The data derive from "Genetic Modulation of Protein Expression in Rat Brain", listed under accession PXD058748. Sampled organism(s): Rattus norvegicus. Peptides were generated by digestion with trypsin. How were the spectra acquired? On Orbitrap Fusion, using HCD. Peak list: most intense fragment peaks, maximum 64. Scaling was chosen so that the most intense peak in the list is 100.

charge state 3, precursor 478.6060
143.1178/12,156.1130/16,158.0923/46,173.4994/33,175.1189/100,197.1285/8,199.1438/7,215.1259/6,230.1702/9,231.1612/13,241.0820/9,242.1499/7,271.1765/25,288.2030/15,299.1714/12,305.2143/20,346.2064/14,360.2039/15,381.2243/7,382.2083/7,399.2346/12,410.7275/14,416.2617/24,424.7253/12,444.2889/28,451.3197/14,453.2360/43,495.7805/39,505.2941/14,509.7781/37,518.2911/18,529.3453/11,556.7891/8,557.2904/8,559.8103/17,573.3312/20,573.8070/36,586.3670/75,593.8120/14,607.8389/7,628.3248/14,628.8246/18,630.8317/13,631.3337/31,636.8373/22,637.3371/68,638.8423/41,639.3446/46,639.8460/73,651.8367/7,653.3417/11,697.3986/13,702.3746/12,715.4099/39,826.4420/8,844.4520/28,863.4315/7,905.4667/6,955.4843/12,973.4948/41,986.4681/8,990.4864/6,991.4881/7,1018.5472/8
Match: [TMTpro]-REEEGIQLR, probability 60%; [TMTpro]-REEEGLQLR, probability 35%
Fragment assignments, taking the likeliest candidate:
y1	175.1189
y2	288.2030
y3	416.2617
y4	529.3453
y5	586.3670
y6	715.4099
y7	844.4520
y8	973.4948
b1++	231.1612
b3++	360.2039
b4++	424.7253
b5	905.4667
b5++	453.2360
b6	1018.5472
b6++	509.7781
b7++	573.8070
y1-NH3	158.0923
y2-NH3	271.1765
y3-NH3	399.2346
y6-H2O	697.3986
y7-H2O	826.4420
y8-H2O	955.4843
b2-NH3	573.3312
b3-NH3	702.3746
internal IQ	242.1499
internal GIQ	299.1714
whole tag	305.2143